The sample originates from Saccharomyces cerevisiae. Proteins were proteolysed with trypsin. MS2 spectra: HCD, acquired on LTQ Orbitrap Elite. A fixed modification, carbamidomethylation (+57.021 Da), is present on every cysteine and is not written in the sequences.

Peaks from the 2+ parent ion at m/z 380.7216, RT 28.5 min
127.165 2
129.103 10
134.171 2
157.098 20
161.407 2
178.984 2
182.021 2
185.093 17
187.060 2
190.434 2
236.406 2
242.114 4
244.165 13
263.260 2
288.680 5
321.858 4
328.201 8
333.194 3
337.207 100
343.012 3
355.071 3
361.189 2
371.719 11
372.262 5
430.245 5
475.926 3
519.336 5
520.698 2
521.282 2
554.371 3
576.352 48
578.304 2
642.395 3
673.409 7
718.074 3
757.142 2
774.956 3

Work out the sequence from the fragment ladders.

From precursor m/z 380.7216 and charge 2+, the neutral mass comes to 759.429 Da.

y series, C-terminal residue first, counted from water plus a proton (19.018):
y2 244.165: +225.147 = possibly K + P
y3 372.262: +128.097 = K
y4 519.336: +147.074 = F
y5 576.352: +57.016 = G
y6 673.409: +97.057 = P
Last y -> MH+ (whole peptide): 87.03 = S

b series, read from the N-terminus, beginning at a proton (1.007):
b2 185.093: +184.086 = possibly P + S
b3 242.114: +57.021 = G

Together the steps give SPGFK<gap 225.147>, with each open stretch written as its mass.

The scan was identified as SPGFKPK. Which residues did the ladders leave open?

225.147 Da is PK, whose residues add up to 225.148.
Peptide mass: 759.428 Da (calculated).

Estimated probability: 99%
Labelled peaks: {"y1-H2O": 129.103, "a2": 157.098, "b2": 185.093, "b3": 242.114, "y2": 244.165, "y5^2+": 288.680, "internal-GFK": 333.194, "y6^2+": 337.207, "precursor-H2O^2+": 371.719, "y3": 372.262, "internal-PGFK": 430.245, "y4": 519.336, "y5": 576.352, "y6": 673.409}